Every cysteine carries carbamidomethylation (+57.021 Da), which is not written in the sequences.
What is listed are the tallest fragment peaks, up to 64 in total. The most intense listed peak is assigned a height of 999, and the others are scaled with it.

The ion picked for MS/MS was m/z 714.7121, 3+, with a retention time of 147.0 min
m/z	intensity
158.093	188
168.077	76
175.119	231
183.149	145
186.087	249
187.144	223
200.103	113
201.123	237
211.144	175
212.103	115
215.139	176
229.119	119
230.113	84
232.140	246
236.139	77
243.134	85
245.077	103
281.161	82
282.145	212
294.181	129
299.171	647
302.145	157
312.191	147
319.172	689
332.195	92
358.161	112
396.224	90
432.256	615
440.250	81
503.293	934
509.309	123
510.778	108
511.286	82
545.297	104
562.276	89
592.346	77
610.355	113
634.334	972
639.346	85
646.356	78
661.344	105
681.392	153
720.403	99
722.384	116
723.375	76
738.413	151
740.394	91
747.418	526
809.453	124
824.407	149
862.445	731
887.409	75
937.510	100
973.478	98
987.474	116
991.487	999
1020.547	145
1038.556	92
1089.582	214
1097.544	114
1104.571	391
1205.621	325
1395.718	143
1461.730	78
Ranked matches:
  QGLPLTAGAQTLEDLMALSGR [98%]
PTMs: none; Error: -0.3 ppm; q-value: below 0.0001; From protein: Phospholipid-transporting ATPase (atp8a2, A0A8C4EJH2); Residues: 217-237; Organism: Dicentrarchus labrax; Observed mass: 2141.114 Da
Annotation:
y9 991.49
y6 634.33
y5 503.29
y8 862.45
y3 319.17
b3 299.17
y4 432.26
y7 747.42
y10 1104.57
y11 1205.62
b2 186.09
y2 232.14
internal LS 201.12
y1 175.12
internal LT-CO 187.14
b3-NH3 282.15
a2 158.09
internal LT 215.14
internal LP 211.14
y3-NH3 302.15
b7 681.39
b8 738.41
internal PLT 312.19
internal LP-CO 183.15
b11-H2O 1020.55
b14 1395.72
internal PLT-H2O 294.18
b9 809.45
b5 509.31
internal DL 229.12
internal QT-H2O 212.10
b6 610.36
internal AQ 200.10
internal LED 358.16
internal ED 245.08
b10 937.51
b8-H2O 720.40
y9-H2O 973.48
b11 1038.56
b4 396.22
internal LE 243.13
internal QT 230.11
internal PLTAGA 511.29
b3-H2O 281.16
internal PLTAG 440.25
y14 1461.73
b6-H2O 592.35
b2-H2O 168.08

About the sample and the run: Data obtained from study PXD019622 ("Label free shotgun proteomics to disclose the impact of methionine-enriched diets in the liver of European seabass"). Taxon: Dicentrarchus labrax. Sample conditions: material: liver; time: 85 days of feeding. Digest: trypsin. The instrument used was Q Exactive.